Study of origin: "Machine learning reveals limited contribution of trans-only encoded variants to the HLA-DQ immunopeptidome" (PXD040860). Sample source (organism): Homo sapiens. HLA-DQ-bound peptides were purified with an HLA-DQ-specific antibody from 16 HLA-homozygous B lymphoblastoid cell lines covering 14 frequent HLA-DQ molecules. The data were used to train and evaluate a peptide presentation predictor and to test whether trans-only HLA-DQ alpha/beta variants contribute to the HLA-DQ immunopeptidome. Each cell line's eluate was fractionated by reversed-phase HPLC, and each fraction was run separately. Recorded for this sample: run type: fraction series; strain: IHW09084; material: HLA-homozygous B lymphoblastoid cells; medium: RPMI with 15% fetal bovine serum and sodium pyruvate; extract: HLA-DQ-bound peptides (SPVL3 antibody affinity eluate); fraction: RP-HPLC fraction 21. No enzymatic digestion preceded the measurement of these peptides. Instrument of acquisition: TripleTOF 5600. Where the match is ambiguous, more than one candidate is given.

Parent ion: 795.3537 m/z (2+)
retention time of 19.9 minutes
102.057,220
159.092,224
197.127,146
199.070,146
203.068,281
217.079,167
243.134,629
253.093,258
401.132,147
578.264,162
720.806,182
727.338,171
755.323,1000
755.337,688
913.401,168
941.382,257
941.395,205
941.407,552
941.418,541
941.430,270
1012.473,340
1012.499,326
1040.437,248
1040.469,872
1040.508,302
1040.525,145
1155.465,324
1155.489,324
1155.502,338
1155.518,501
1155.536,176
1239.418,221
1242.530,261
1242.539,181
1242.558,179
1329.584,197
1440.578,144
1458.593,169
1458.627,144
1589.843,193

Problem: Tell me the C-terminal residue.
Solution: L/I = leucine or isoleucine.

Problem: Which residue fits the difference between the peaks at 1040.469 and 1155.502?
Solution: The observed gap, 115.033, agrees with the residue mass of aspartate (D), 115.027.

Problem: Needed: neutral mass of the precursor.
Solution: Take the m/z, subtract 1.00728, multiply what remains by 2, and you get 1588.693 Da.

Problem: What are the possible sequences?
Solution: RPGGEEEWVDSSEL, 99%

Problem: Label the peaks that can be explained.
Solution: 755.34 (b7+); 941.41 (b8+); 1040.47 (b9+); 1155.50 (b10+); 578.26 (b10++); 1242.54 (b11+); 1329.58 (b12+); 1458.63 (b13+); 243.13 (y2-H2O+); 1440.58 (b13-H2O+); 720.81 (b13-H2O++); 727.34 (a7+); 159.09 (Imm-W)